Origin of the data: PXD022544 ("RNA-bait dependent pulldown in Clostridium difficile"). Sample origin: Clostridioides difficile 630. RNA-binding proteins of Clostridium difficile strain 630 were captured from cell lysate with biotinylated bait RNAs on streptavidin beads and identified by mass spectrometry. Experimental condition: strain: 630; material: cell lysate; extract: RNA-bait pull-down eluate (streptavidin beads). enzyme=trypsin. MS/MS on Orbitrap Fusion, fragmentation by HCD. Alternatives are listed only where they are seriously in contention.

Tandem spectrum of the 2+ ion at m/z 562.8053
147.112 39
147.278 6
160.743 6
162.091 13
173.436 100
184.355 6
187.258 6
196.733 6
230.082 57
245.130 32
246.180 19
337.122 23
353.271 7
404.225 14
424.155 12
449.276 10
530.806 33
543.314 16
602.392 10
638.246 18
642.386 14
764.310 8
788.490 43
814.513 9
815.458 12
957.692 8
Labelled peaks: 147.112 -> y1 | 246.180 -> y2 | 602.392 -> y5 | 788.490 -> y7 | 337.122 -> b2 | 424.155 -> b3 | 638.246 -> b5 | 162.091 -> a1 | 530.806 -> prec-CH4SO^2
Proposed peptide: [Delta:H(2)C(2)]-YM[Oxidation]SVDKIVK
Probability correct: 90%
Not ruled out: none
Modifications: an acetaldehyde adduct on the N-terminus and oxidation on M2
Mass error: +1.2 ppm
Bonds covered: 6 of 8
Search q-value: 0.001
Taxon: Clostridioides difficile
Order not fixed by the main ion series: Y1-M2, K6-I7